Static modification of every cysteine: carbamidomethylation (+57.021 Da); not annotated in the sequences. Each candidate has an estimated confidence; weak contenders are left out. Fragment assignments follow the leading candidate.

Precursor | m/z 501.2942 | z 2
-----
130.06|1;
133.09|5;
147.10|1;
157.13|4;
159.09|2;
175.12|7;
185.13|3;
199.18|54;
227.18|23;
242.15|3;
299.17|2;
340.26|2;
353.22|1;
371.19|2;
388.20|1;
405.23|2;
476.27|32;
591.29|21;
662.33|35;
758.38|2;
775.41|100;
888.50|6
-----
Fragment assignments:
157.13  int(LA-CO)
175.12  y1
185.13  int(LA)
199.18  a2
227.18  b2
340.26  b3
371.19  int(LADA)
405.23  y3
476.27  y4
591.29  y5
662.33  y6
758.38  y7-NH3
775.41  y7
888.50  y8
Peptide call: LILADAMVR
Chance of being right: 0.99
Chemical formula: C44H80N12O12S
Backbone bonds with an ion: 7 of 8
Measured neutral mass: 1000.574 Da
Residues whose order the peaks leave open: M7-V8

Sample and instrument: The proteins underwent trypsin digestion. The instrument was Q Exactive, and the fragmentation method was HCD.